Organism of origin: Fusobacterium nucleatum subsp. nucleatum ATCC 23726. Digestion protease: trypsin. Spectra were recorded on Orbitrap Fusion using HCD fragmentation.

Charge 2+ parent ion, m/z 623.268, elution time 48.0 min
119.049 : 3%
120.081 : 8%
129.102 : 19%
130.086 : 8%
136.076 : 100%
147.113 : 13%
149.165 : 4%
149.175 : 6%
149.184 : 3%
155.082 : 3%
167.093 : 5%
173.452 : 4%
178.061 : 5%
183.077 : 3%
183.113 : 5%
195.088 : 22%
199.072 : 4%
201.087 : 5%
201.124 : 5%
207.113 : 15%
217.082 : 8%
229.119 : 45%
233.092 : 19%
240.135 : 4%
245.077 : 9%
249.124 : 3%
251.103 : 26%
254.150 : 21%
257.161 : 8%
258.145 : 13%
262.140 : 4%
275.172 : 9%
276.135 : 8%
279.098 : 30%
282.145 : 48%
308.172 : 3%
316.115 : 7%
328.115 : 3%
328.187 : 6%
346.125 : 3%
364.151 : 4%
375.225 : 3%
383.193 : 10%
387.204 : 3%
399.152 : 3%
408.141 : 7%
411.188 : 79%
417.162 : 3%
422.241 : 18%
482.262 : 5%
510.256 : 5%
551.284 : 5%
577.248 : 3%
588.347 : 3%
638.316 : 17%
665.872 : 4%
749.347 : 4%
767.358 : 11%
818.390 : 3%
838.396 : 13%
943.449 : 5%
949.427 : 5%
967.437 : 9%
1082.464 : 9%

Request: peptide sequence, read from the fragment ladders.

A neutral mass of 1244.521 Da follows from the precursor at m/z 623.268 with charge 2+.

y ions: C-terminus first, starting mass water plus a proton (19.018):
y1 147.113: +128.095 = K
y2 275.172: +128.059 = Q
y3 422.241: +147.069 = F
y4 551.284: +129.043 = E
y5 638.316: +87.032 = S
y6 767.358: +129.042 = E
y7 838.396: +71.038 = A
y8 967.437: +129.041 = E
y9 1082.464: +115.027 = D
From the end of the y ladder to the whole peptide (MH+): 163.06 = Y

b series, reading in from the N-terminus, initial value a proton (1.007):
b2 279.098: +278.091 = maybe D + Y, or F + M, or M + M(+15.99); order not shown
b3 408.141: +129.043 = E

The sequence assigned to this spectrum is YDEAESEFQK, and its computed mass is 1244.520 Da.

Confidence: near certain
Assignments: 147.113: y1; 275.172: y2; 422.241: y3; 551.284: y4; 638.316: y5; 767.358: y6; 838.396: y7; 967.437: y8; 1082.464: y9; 279.098: b2; 408.141: b3; 129.102: y1-H2O; 130.086: y1-NH3; 257.161: y2-H2O; 258.145: y2-NH3; 749.347: y6-H2O; 411.188: y7-NH3²⁺; 949.427: y8-H2O; 251.103: a2; 183.077: int EA-H2O; 199.072: int ES-H2O; 201.087: int EA; 217.082: int ES; 245.077: int DE; 276.135: int FQ; 316.115: int DEA; 328.115: int ESE-H2O; 346.125: int ESE; 364.151: int SEF; 417.162: int EAES; 120.081: immonium F; 136.076: immonium Y